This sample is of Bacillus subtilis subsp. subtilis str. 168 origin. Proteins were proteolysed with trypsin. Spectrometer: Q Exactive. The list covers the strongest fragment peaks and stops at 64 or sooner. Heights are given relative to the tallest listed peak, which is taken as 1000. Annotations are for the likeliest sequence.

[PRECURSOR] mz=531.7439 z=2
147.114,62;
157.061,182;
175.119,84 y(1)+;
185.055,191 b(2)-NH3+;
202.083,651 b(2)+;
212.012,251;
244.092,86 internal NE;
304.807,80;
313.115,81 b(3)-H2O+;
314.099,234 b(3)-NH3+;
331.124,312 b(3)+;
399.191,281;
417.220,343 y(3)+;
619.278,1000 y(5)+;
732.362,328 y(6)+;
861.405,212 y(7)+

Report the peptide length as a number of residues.
Length: 9 residues.

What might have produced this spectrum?
SNELSDQNR [0.99]

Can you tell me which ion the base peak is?
The ion at m/z 619.278 is y(5)+, corresponding to the last 5 residues (SDQNR), charge 1+.

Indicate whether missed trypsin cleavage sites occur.
Missed sites: 0.

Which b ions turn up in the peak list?
b2 and b3.

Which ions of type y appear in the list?
y1, y3, y5, y6 and y7.